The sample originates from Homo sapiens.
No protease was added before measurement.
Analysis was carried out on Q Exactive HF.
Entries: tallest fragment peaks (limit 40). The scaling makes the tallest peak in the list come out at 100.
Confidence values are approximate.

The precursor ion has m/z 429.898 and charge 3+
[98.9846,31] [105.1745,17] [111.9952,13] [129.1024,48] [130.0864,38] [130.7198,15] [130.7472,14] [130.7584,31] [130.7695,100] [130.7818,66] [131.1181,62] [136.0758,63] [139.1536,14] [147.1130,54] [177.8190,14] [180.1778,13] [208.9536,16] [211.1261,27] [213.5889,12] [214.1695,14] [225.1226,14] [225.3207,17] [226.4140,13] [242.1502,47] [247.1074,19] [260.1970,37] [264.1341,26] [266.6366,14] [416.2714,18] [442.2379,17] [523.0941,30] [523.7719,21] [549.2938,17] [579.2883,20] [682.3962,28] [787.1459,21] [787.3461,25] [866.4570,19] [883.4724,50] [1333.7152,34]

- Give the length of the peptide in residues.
  A total of 10 residues.

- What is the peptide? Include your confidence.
  1. IQYSNHRELK (confident, 99%)

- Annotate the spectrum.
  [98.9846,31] [?] [105.1745,17] [?] [111.9952,13] [?] [129.1024,48] [y(1)-H2O] [130.0864,38] [y(1)-NH3] [130.7198,15] [?] [130.7472,14] [?] [130.7584,31] [?] [130.7695,100] [?] [130.7818,66] [?] [131.1181,62] [?] [136.0758,63] [imm Y] [139.1536,14] [?] [147.1130,54] [y(1)] [177.8190,14] [?] [180.1778,13] [?] [208.9536,16] [?] [211.1261,27] [?] [213.5889,12] [?] [214.1695,14] [?] [225.1226,14] [b(2)-NH3] [225.3207,17] [?] [226.4140,13] [?] [242.1502,47] [b(2)] [247.1074,19] [?] [260.1970,37] [y(2)] [264.1341,26] [?] [266.6366,14] [?] [416.2714,18] [?] [442.2379,17] [y(7)(2+)] [523.0941,30] [?] [523.7719,21] [y(8)(2+)] [549.2938,17] [?] [579.2883,20] [y(9)-NH3(2+)] [682.3962,28] [y(5)] [787.1459,21] [?] [787.3461,25] [?] [866.4570,19] [y(7)-NH3] [883.4724,50] [y(7)] [1333.7152,34] [?]

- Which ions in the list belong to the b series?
  b2.

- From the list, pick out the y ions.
  y1, y2, y5, y7 and y8.

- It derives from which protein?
  Polypyrimidine tract-binding protein 3 (PTBP3, O95758), residues 128 to 137.